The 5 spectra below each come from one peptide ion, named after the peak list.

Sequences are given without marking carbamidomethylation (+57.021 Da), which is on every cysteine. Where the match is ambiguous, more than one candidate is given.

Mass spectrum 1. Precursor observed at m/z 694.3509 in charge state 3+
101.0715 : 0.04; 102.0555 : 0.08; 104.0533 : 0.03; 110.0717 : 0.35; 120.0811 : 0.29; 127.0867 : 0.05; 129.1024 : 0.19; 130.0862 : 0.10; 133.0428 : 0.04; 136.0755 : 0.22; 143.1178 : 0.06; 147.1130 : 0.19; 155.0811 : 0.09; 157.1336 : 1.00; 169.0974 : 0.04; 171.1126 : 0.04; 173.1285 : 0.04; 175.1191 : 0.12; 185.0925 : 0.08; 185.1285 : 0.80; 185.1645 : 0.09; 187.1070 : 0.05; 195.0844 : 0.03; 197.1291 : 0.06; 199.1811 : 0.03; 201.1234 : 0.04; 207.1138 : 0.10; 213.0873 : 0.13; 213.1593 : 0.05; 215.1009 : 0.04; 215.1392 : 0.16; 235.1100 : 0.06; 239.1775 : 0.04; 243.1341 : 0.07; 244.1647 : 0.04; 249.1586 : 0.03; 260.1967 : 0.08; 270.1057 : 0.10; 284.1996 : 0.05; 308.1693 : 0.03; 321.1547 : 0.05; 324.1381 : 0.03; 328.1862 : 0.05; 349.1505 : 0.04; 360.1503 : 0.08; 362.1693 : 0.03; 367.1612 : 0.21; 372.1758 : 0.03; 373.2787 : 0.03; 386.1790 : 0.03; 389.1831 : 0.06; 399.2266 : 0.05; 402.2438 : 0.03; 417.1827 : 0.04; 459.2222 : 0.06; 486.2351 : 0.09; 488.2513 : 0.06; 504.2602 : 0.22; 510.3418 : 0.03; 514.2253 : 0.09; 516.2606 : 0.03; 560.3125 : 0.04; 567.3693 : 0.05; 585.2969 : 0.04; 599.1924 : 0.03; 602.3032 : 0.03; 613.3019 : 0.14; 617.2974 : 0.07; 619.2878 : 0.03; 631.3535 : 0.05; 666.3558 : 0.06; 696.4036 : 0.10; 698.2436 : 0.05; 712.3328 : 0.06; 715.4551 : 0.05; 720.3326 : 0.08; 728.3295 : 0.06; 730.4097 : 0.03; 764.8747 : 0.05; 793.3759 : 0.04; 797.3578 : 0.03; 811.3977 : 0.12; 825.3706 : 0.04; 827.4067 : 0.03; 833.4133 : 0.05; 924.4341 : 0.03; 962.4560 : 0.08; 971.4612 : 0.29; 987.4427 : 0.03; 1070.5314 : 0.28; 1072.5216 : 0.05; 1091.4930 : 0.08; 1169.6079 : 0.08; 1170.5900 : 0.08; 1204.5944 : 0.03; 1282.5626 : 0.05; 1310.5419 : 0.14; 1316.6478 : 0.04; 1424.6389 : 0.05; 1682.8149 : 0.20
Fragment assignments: 147.11 y1+ +K, 260.20 y2+ +L, 373.28 y3+ +I, 510.34 y4+ +H, 567.37 y5+ +G, 696.40 y6+ +E, 971.46 y8+ +CD, 486.24 y8++, 1070.53 y9+ +V, 1169.61 y10+ +V, 585.30 y10++, 1316.65 y11+ +F, 764.87 y13++ +PD, 793.38 y14++ +G, 1682.81 y15+ +P, 185.13 b2+ +AL, 284.20 b3+ +V, 399.23 b4+ +D, 129.10 y1-H2O+, 130.09 y1-NH3+, 833.41 y15-NH3++, 157.13 a2+, 127.09 PG-CO internal, 155.08 PG internal, 185.09 DP-CO internal, 185.16 LV-CO internal, 187.11 VD-CO internal, 213.09 DP internal, 213.16 LV internal, 215.10 VD internal, 308.17 GHI internal, 328.19 LVD internal, 362.17 DFV internal, 367.16 DPGP internal, 459.22 PDFV internal, 613.30 PGPDFV internal, 102.06 imm(E), 110.07 imm(H), 120.08 imm(F), 133.04 imm(C(cam))
Plausible peptides:
1. ALVDPGPDFVVCDEGHILK (prob. 0.99)
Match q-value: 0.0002 | Order not fixed by the main ion series: A1-L2, P7-D8, C12-D13

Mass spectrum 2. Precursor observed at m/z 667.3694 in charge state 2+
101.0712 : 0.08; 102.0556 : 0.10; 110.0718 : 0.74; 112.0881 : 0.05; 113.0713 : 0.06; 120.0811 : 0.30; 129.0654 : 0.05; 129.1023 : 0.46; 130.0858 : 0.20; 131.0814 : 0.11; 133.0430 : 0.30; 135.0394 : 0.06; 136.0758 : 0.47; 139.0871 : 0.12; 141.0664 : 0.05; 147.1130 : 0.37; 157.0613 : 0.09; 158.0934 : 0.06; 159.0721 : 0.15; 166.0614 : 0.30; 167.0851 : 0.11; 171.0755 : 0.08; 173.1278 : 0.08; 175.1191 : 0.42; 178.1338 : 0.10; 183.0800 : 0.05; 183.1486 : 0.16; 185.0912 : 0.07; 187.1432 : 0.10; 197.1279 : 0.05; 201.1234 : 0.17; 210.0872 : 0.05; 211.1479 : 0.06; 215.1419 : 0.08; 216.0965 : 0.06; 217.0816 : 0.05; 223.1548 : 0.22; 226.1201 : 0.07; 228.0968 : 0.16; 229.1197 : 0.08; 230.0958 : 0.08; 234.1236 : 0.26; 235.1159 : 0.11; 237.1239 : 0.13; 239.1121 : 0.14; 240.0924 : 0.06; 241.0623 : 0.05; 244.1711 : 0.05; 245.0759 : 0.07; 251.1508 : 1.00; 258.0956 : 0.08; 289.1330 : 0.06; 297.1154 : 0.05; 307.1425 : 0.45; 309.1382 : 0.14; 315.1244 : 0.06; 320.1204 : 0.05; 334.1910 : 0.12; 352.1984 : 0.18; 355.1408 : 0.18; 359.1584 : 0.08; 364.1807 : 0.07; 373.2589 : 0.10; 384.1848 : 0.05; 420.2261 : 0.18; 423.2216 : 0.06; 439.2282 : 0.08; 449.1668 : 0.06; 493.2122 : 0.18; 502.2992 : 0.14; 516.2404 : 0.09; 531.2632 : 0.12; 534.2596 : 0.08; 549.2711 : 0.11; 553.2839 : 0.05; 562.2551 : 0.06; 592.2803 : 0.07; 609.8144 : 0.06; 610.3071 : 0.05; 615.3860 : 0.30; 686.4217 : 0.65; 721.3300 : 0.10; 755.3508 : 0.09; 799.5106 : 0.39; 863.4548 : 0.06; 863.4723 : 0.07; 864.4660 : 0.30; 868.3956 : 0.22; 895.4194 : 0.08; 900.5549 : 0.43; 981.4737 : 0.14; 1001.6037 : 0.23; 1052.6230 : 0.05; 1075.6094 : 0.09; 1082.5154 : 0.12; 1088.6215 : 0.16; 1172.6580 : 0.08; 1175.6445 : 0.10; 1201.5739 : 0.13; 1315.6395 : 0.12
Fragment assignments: 175.12 y1+ +R, 373.26 y3+ +VV, 502.30 y4+ +E, 615.39 y5+ +I, 686.42 y6+ +A, 799.51 y7+ +L, 900.55 y8+ +T, 1001.60 y9+ +T, 1088.62 y10+ +S, 158.09 y1-NH3+, 141.07 b2-H2O+, 228.10 b3-H2O+, 131.08 a2+, 102.06 imm(E), 112.09 imm(R-NH3)
Plausible peptides:
1. ASSSTTLAIEVVR (prob. 0.99)
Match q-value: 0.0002 | Order not fixed by the main ion series: A1-S3

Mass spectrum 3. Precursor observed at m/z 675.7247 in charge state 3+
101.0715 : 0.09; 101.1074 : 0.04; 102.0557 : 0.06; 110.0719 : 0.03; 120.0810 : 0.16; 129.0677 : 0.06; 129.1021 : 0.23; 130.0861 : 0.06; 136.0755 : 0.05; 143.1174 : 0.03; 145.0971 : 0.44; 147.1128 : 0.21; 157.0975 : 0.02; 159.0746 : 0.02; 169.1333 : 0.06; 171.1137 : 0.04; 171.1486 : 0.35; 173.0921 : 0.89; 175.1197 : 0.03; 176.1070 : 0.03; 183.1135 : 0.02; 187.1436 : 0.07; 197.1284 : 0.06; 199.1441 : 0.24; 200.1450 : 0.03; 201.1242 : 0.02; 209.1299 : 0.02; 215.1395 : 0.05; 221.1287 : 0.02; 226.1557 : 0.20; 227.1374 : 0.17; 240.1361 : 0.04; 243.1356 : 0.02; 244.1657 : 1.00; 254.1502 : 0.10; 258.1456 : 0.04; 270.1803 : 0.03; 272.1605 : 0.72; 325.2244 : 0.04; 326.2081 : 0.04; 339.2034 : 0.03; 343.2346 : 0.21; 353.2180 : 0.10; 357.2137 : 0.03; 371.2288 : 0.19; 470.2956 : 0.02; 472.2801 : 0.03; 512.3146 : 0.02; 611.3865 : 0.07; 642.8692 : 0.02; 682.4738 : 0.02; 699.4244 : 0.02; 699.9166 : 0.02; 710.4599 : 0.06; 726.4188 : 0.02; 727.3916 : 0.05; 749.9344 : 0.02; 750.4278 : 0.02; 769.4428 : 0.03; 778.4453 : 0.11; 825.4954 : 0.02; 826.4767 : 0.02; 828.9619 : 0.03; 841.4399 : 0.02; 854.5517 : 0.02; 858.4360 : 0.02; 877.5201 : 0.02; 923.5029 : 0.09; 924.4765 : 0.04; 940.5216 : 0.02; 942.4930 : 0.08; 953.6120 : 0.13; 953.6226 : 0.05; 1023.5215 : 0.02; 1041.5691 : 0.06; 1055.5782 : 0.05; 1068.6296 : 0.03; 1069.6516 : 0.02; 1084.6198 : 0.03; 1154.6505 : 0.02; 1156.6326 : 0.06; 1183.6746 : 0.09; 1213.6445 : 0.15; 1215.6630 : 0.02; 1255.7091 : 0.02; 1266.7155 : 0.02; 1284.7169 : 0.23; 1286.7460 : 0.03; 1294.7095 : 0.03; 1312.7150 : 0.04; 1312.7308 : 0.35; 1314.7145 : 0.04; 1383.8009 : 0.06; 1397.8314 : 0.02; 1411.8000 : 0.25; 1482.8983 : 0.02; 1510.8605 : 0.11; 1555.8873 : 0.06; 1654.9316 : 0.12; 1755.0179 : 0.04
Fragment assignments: 147.11 y1+ +K, 244.17 y2+ +P, 343.23 y3+ +V, 472.28 y4+ +E, 854.55 y7+ +RIL, 953.61 y8+ +V, 1068.63 y9+ +D, 1183.67 y10+ +D, 1284.72 y11+ +T, 642.87 y11++, 749.93 y13++ +TI, 1555.89 y14+ +G, 778.45 y14++, 1654.93 y15+ +V, 877.52 y16++ +V, 173.09 b2+ +TA, 272.16 b3+ +V, 371.23 b4+ +V, 470.30 b5+ +V, 129.10 y1-H2O+, 130.09 y1-NH3+, 226.16 y2-H2O+, 227.14 y2-NH3+, 325.22 y3-H2O+, 326.21 y3-NH3+, 1266.72 y11-H2O+, 769.44 y14-H2O++, 254.15 b3-H2O+, 353.22 b4-H2O+, 145.10 a2+, 143.12 AV-CO internal, 157.10 VG internal, 169.13 VP-CO internal, 171.11 AV internal, 171.15 VV-CO internal, 187.14 TI-CO internal, 197.13 VP internal, 199.14 VV internal, 215.14 TI internal, 240.14 VGT-H2O internal, 243.14 LE internal, 258.15 VGT internal, 270.18 AVV internal, 357.21 VVGT internal, 101.11 imm(K), 102.06 imm(E), 200.15 VV internal M+1
Plausible peptides:
1. TAVVVGTITDDVRILEVPK (prob. 0.99)
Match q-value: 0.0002 | Order not fixed by the main ion series: T1-A2, T7-I8, R13-L15

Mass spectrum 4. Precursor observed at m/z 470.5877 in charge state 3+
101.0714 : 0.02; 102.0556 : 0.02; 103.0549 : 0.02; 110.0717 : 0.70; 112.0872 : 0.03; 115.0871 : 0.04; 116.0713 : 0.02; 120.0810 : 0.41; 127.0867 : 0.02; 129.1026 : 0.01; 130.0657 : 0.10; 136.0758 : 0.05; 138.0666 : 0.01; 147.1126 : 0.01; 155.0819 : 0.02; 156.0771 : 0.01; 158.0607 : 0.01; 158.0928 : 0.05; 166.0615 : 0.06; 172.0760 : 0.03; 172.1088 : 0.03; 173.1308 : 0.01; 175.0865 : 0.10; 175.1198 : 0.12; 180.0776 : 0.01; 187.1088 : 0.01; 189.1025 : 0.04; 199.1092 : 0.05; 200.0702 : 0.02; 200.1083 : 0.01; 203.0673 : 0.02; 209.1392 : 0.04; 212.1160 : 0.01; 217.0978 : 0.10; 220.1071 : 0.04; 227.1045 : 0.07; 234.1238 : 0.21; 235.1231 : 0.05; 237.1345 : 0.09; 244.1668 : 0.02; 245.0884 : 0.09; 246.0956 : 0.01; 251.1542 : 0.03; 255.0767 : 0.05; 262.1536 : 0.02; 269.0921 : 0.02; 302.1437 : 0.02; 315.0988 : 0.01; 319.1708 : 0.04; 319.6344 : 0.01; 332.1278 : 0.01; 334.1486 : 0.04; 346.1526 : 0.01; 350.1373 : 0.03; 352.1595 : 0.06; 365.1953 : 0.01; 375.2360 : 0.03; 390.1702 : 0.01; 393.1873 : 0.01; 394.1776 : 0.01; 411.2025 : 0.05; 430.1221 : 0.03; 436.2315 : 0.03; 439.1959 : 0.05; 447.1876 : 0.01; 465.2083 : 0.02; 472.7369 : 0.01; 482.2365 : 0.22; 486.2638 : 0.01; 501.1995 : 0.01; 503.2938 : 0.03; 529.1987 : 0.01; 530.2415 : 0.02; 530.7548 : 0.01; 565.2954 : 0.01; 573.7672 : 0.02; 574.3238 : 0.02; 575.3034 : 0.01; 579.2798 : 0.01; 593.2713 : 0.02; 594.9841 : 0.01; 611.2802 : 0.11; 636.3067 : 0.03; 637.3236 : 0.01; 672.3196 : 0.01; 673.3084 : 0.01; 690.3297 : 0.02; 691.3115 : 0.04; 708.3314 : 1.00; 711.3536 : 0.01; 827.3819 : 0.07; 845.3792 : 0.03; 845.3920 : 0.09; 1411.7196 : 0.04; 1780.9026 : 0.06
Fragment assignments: 175.12 y1+ +R, 262.15 y2+ +S, 375.24 y3+ +L, 503.29 y4+ +Q, 574.32 y5+ +A, 251.15 b2+ +LH, 365.20 b3+ +N, 436.23 b4+ +A, 158.09 y1-NH3+, 486.26 y4-NH3+, 101.07 imm(Q), 102.06 imm(E), 110.07 imm(H), 112.09 imm(R-NH3)
Plausible peptides:
1. LHNAIEGTAQLSR (prob. 0.99)
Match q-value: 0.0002 | Order not fixed by the main ion series: L1-H2, I5-T8

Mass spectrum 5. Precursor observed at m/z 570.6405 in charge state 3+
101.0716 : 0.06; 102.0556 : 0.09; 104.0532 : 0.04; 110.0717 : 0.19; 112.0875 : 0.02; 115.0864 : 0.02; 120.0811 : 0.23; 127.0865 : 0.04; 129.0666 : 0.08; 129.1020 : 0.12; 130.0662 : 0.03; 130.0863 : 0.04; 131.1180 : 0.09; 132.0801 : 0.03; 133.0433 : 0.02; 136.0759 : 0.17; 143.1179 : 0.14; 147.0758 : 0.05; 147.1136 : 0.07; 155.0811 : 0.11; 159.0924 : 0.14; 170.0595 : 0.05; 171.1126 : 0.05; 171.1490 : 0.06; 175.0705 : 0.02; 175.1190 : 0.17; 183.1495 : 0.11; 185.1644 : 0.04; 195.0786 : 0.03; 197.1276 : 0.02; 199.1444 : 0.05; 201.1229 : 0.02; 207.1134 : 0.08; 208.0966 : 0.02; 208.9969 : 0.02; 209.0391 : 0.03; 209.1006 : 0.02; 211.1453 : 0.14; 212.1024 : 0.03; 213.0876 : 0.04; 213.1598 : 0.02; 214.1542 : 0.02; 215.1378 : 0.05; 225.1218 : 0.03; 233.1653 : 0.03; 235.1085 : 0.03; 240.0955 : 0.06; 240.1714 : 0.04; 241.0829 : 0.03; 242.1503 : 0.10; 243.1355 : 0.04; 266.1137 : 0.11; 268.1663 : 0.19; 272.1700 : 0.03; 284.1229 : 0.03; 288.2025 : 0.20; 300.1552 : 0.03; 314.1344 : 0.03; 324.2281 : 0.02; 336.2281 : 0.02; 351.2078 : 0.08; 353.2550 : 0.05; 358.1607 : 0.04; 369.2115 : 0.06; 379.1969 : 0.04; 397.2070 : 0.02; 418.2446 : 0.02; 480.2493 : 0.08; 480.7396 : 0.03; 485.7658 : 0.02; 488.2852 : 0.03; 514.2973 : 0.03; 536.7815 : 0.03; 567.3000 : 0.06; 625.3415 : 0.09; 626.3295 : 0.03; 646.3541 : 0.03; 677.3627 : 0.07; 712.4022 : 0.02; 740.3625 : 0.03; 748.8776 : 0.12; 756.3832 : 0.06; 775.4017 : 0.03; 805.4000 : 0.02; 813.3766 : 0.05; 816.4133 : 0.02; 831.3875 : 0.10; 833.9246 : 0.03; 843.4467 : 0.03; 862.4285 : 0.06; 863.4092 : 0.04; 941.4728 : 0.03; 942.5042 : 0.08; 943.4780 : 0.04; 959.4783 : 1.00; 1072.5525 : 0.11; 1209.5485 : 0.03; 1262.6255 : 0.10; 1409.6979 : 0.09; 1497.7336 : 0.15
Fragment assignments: 147.11 y1+ +K, 418.24 y3+ +RD, 646.35 y5+ +VE, 775.40 y6+ +E, 862.43 y7+ +S, 959.48 y8+ +P, 480.25 y8++, 1072.55 y9+ +L, 536.78 y9++, 129.07 b2+ +AG, 242.15 b3+ +I, 129.10 y1-H2O+, 130.09 y1-NH3+, 379.20 y6-H2O++, 941.47 y8-H2O+, 101.07 a2+, 214.15 a3+, 266.11 EGP-H2O internal, 268.17 GPL internal, 284.12 EGP internal, 300.16 GIE internal, 314.13 PSE internal, 324.23 PLL internal, 358.16 EVE internal, 397.21 IEGP internal, 102.06 imm(E), 112.09 imm(R-NH3)
Plausible peptides:
1. AGIEGPLLPSEVERDK (prob. 0.99)
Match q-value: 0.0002 | Order not fixed by the main ion series: A1-G2, E4-L7, V12-E13, R14-D15

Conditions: The sample was obtained from Rattus norvegicus. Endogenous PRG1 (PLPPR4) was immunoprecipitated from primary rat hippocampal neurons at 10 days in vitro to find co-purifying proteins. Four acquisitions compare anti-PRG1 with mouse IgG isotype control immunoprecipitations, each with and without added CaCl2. For digestion, trypsin was used. Instrument | Q Exactive HF-X. Fragment m/z values are singly charged equivalents where a charge could be assigned, and as recorded otherwise.